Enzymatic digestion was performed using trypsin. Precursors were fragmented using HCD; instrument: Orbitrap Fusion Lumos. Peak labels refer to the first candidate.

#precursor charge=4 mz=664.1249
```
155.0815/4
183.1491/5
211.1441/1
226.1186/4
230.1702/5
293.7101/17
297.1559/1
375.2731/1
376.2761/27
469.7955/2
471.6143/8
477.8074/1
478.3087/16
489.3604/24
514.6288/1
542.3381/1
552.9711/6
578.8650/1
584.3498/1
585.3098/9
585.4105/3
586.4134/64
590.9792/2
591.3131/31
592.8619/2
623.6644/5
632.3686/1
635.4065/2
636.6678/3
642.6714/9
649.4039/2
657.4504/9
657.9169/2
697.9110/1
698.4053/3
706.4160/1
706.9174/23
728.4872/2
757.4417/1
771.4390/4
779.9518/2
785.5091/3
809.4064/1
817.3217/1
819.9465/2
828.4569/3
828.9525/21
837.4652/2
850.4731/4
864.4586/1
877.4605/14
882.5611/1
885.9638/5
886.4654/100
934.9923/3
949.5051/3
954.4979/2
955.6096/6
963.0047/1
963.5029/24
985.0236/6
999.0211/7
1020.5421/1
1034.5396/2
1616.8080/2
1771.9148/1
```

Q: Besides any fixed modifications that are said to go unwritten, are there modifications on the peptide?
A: Yes. On the peptide: a TMT 6/10/11-plex tag on the N-terminus, a TMT 6/10/11-plex tag on K2 and a TMT 6/10/11-plex tag on K18.

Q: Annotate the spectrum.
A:
* 376.2761 = y1 +K[TMT6plex]
* 489.3604 = y2 +L
* 586.4134 = y3 +P
* 293.7101 = y3^2+
* 657.4504 = y4 +A
* 728.4872 = y5 +A
* 785.5091 = y6 +G
* 882.5611 = y7 +P
* 955.6096 = b4
* 478.3087 = b4^2+
* 542.3381 = b5^2+ +Q
* 592.8619 = b6^2+ +T
* 649.4039 = b7^2+ +L
* 706.9174 = b8^2+ +D
* 471.6143 = b8^3+
* 771.4390 = b9^2+ +E
* 514.6288 = b9^3+
* 828.9525 = b10^2+ +D
* 552.9711 = b10^3+
* 1771.9148 = b11 +D
* 886.4654 = b11^2+
* 591.3131 = b11^3+
* 934.9923 = b12^2+ +P
* 623.6644 = b12^3+
* 963.5029 = b13^2+ +G
* 642.6714 = b13^3+
* 999.0211 = b14^2+ +A
* 1034.5396 = b15^2+ +A
* 469.7955 = b4-17^2+
* 584.3498 = b6-17^2+
* 697.9110 = b8-18^2+
* 698.4053 = b8-17^2+
* 819.9465 = b10-18^2+
* 877.4605 = b11-18^2+
* 954.4979 = b13-18^2+
* 155.0815 = int(PG)
* 183.1491 = int(PL-28)
* 211.1441 = int(PL)
* 226.1186 = int(PGA)
* 297.1559 = int(PGAA)
* 230.1702 = tag ion

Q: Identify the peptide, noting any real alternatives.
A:
1. [TMT6plex]-RK[TMT6plex]PDQTLDEDDPGAAPLK[TMT6plex], 99%

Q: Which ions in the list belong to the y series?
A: y1, y2, y3, y4, y5, y6 and y7.

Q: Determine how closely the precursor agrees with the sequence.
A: Theory gives m/z 664.1246; the error is then +0.5 ppm.

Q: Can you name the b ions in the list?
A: b4, b5, b6, b7, b8, b9, b10, b11, b12, b13, b14 and b15.

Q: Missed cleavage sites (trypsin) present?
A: 1 altogether: after R1.